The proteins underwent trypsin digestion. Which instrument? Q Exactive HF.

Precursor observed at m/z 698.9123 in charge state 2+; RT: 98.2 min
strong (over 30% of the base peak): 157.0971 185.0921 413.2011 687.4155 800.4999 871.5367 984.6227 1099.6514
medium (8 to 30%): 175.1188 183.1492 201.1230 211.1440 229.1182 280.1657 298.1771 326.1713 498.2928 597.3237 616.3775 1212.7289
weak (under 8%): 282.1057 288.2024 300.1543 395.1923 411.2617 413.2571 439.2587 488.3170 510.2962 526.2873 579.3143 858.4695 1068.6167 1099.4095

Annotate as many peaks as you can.
175.1188 = y1, 288.2024 = y2, 488.3170 = y4, 616.3775 = y5, 687.4155 = y6, 800.4999 = y7, 871.5367 = y8, 984.6227 = y9, 1099.6514 = y10, 1212.7289 = y11, 185.0921 = b2, 298.1771 = b3, 413.2011 = b4, 526.2873 = b5, 597.3237 = b6, 280.1657 = b3-H2O, 395.1923 = b4-H2O, 579.3143 = b6-H2O, 157.0971 = a2, 498.2928 = a5, 183.1492 = PL-CO internal, 201.1230 = TV internal, 211.1440 = PL internal, 229.1182 = LD internal, 300.1543 = DIA internal, 326.1713 = PLD internal, 439.2587 = PLDI internal, 510.2962 = PLDIA internal

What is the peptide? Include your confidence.
SPLDIALAQTVLR
How sure: 99%

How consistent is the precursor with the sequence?
The computed m/z is 698.9116; the error is therefore +1.1 ppm.

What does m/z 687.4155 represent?
m/z 687.4155 is assigned as y6, that is, the last 6 residues (AQTVLR), charge 1+.

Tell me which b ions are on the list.
b2, b3, b4, b5 and b6.